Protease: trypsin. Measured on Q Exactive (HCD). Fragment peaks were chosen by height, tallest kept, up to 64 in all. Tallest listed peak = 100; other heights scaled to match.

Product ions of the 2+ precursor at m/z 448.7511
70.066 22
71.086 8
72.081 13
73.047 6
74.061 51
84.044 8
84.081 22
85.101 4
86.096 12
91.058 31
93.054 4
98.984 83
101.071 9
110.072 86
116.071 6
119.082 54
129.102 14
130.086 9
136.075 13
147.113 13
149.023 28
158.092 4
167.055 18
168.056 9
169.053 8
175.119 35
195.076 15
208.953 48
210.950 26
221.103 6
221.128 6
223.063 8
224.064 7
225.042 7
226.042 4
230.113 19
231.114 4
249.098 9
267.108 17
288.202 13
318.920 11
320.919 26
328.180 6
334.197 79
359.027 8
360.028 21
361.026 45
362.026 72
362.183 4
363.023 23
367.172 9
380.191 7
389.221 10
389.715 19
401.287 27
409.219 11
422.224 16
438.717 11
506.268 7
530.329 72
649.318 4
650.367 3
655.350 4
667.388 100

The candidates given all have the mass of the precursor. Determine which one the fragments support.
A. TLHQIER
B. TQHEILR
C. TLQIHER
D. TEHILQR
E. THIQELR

Answer: B
b and y ions matched to peaks: 1 for A, 8 for B, 1 for C, 1 for D and 2 for E.

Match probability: 99%
Peaks accounted for: 74.061: a1, 84.044: Imm-E-18, 86.096: Imm-L/I, 101.071: Imm-Q, 110.072: Imm-H, 158.092: y1-17, 175.119: y1, 230.113: b2, 288.202: y2, 334.197: y5^2+, 362.183: int(HEI-18), 367.172: b3, 380.191: int(HEI), 389.221: y6-18^2+, 389.715: y6-17^2+, 401.287: y3, 530.329: y4, 650.367: y5-17, 667.388: y5